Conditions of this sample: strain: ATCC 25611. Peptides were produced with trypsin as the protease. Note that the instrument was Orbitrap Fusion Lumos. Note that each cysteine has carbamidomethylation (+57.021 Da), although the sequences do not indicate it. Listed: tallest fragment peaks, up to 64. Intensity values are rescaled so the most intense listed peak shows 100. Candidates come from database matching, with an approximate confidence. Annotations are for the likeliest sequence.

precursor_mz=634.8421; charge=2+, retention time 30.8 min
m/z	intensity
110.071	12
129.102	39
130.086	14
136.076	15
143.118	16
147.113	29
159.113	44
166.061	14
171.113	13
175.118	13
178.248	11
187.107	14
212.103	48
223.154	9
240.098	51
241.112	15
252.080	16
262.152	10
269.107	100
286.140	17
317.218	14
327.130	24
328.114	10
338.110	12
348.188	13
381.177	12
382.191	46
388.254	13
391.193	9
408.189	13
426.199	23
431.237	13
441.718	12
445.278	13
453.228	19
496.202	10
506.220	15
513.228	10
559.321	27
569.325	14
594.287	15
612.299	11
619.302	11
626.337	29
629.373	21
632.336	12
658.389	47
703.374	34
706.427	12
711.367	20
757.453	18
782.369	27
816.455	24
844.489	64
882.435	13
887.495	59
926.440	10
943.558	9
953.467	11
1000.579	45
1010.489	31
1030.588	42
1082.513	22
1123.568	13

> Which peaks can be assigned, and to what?
y1 147.113; y4 348.188; y7 632.336; y8 703.374; y9 816.455; y10 887.495; y11 1000.579; y12 2+ 569.325; b2 269.107; b3 382.191; b4 453.228; y1-H2O 129.102; y1-NH3 130.086; y2-NH3 187.107; a2 241.112; imm H 110.071

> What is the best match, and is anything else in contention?
- MHIAIAGNIGSGK - very strong, 99%
Further peaks fit a co-eluting peptide: SVNSVYLDESR, 2+, precursor 634.81. Ions: y1 175.118; y2 262.152; y3 391.193; y4 506.220; y5 619.302; y6 782.369; y9 1082.513